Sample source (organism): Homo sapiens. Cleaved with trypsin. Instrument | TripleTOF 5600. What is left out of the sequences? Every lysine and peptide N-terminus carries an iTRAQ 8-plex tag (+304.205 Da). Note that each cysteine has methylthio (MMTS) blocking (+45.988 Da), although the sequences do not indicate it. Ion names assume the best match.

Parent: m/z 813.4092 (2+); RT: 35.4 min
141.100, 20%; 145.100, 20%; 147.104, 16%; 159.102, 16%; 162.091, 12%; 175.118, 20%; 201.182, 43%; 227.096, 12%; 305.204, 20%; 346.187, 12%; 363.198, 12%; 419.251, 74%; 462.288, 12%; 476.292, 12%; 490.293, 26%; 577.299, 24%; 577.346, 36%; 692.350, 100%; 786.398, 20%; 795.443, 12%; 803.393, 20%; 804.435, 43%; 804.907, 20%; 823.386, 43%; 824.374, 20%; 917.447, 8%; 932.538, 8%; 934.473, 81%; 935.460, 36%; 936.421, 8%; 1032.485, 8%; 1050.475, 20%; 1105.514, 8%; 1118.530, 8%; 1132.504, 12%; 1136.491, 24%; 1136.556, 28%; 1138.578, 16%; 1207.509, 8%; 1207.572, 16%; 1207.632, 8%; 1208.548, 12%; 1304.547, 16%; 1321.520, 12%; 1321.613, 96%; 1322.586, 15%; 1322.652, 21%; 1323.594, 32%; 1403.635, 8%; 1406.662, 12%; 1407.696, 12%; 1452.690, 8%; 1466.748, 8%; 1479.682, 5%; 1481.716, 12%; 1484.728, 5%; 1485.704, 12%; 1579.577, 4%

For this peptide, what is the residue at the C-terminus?
The residue is arginine (R).

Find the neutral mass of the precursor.
Computed: 1624.804 Da. Method: (m/z − 1.00728) × 2.

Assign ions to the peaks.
[(175.118, "y1"), (363.198, "y3"), (419.251, "b1"), (476.292, "y4"), (490.293, "b2"), (692.350, "b4"), (786.398, "y7-NH3"), (804.907, "parent-NH3²⁺"), (823.386, "b5"), (917.447, "y8-NH3"), (934.473, "y8"), (1032.485, "y9-NH3"), (1118.530, "y10-H2O"), (1132.504, "b8-H2O"), (1207.572, "y11")]

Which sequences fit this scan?
NASDMPETITSR
Posterior probability: 99%
Not ruled out: -

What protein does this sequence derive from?
Signal peptide peptidase (HM13, Q8TCT9), residues 62 to 73.

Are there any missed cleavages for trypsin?
None present.

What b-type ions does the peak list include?
b1, b2, b4 and b5.

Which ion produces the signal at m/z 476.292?
The signal at m/z 476.292 corresponds to y4, namely the last 4 residues (ITSR), charge 1+.